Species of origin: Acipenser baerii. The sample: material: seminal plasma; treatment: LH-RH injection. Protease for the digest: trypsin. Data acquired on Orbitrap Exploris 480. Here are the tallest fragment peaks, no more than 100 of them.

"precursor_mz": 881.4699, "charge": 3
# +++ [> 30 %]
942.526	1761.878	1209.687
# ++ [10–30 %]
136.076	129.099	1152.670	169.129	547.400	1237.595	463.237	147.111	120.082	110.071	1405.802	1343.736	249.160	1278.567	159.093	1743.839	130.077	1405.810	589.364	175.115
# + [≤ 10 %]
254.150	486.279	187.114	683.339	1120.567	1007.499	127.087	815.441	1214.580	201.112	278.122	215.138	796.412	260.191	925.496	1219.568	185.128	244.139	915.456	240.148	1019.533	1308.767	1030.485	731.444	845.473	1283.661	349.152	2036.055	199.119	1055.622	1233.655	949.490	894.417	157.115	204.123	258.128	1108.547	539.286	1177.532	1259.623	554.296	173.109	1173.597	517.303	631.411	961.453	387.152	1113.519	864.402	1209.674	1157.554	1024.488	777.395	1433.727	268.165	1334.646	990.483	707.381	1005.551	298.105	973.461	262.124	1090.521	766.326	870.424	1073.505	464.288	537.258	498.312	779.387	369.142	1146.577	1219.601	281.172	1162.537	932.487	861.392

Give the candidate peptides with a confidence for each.
1. LYM[+15.9949]NNNKLTEPVGPLPNTLQELK	99%

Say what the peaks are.
Y immonium = 136.076; y1 = 147.111; a2 = 249.160; PVG internal = 254.150; GPL internal = 268.165; PVGPL internal = 464.288; y4 = 517.303; PNTLQ internal = 554.296; PNTLQE internal = 683.339; y6 = 731.444; b6 = 766.326; y7 = 845.473; b7 = 894.417; y8-NH3 = 925.496; y8 = 942.526; b8-NH3 = 990.483; b8 = 1007.499; y9 = 1055.622; b9-H2O = 1090.521; b9 = 1108.547; y10 = 1152.670; b10-CH4SO = 1173.597; y11 = 1209.687; b10-H2O = 1219.568; b10 = 1237.595; y12 = 1308.767; b11 = 1334.646; y13 = 1405.802; b12 = 1433.727
Looks chimeric with: EADAVTM[+15.9949]DGGYVYTAGK, charge 2, m/z 882.39; its peaks: b4 = 387.152; y5 = 539.286; y9 = 915.456; y10 = 1030.485; y12 = 1278.567